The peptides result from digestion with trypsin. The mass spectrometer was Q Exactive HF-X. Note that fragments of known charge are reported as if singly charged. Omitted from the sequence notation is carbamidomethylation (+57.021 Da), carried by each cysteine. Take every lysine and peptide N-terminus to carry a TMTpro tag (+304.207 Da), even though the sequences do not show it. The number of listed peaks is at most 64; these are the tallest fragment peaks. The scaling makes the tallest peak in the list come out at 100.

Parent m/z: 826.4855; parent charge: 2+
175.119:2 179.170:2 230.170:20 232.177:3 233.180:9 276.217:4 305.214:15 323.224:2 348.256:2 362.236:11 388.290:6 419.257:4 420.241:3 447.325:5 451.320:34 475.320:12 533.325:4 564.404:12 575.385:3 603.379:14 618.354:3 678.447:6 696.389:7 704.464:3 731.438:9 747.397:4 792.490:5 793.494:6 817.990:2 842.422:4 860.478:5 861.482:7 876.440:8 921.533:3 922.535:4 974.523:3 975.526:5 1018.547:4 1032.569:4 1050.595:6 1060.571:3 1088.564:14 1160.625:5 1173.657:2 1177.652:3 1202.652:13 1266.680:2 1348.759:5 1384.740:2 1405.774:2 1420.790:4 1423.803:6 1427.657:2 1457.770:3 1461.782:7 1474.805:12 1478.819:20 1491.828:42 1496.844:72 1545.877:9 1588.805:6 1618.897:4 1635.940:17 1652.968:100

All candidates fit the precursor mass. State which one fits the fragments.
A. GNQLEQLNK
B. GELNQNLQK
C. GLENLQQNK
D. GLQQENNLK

D, i.e. GLQQENNLK. Matched b and y fragment ions: 4 for A, 2 for B, 4 for C and 13 for D.

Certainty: very strong, 99%
Peak labels:
451.320  y(1)
564.404  y(2)
678.447  y(3)
792.490  y(4)
921.533  y(5)
1177.652  y(7)
362.236  b(1)
475.320  b(2)
603.379  b(3)
731.438  b(4)
860.478  b(5)
974.523  b(6)
1088.564  b(7)
1032.569  y(6)-NH3
1160.625  y(7)-NH3
447.325  a(2)
575.385  a(3)
1060.571  a(7)
305.214  tag ion